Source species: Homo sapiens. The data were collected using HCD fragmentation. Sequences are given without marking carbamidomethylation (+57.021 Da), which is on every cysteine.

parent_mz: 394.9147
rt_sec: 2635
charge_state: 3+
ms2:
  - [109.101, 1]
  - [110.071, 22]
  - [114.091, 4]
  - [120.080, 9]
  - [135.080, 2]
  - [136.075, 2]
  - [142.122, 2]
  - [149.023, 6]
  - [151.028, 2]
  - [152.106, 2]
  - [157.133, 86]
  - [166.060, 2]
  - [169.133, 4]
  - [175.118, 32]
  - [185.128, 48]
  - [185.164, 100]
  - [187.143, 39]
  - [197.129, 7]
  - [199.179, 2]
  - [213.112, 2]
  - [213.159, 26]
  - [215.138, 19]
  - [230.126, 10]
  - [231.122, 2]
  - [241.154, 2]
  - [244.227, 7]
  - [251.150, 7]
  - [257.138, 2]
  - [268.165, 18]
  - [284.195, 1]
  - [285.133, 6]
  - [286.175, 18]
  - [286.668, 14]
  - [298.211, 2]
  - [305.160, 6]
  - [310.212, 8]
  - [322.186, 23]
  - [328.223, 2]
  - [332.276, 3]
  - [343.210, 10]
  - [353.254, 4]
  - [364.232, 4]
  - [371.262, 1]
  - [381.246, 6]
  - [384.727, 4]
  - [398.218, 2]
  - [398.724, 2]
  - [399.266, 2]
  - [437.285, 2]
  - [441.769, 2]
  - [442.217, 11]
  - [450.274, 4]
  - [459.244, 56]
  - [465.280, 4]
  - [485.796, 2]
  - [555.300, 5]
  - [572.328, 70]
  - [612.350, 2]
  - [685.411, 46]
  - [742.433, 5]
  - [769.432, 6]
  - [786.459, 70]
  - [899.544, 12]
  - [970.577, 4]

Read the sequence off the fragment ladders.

The precursor's neutral mass is 1181.722 Da, given m/z 394.9147 and charge 3+.

y ladder (C-terminus first), start = water + proton (19.018):
y1 175.118: +156.100 = R
y2 322.186: +147.068 = F
y3 459.244: +137.058 = H
y4 572.328: +113.084 = L/I
y5 685.411: +113.083 = L/I
y6 786.459: +101.048 = T
y7 899.544: +113.085 = L/I
y8 970.577: +71.033 = A
The whole peptide (MH+) lies 212.15 above the last y ion, matching a mass that would fit L/I + V

We read the b series from the N-terminus, starting from a proton (1.007):
b2 213.159: +212.152 = a mass that would fit L/I + V
b3 284.195: +71.036 = A

Partial sequence: {212.152}ALTLLHFR. Mass does not tell L from I, so L stands for either.

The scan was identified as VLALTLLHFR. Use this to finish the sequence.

VL accounts for the 212.152 gap (calc. 212.152).
Calculated mass 1181.728 Da; observed 1181.722 Da.

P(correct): 0.99
Peak annotations: immonium H 110.071, immonium F 120.080, internal LA-CO 157.133, y1 175.118, internal LA 185.128, a2 185.164, internal LT-CO 187.143, internal LT-H2O 197.129, b2 213.159, internal LT 215.138, y3^2 230.126, internal LH 251.150, internal HF-CO 257.138, internal ALT-H2O 268.165, b3 284.195, internal HF 285.133, internal ALT 286.175, y4^2 286.668, internal LAL 298.211, y2-NH3 305.160, internal LTL-H2O 310.212, y2 322.186, internal LTL 328.223, y5^2 343.210, internal LLH 364.232, y6-H2O^2 384.727, internal LHF 398.218, y3-NH3 442.217, y7^2 450.274, y3 459.244, internal TLLH 465.280, y8^2 485.796, y4-NH3 555.300, y4 572.328, y5 685.411, y6-NH3 769.432, y6 786.459, y7 899.544, y8 970.577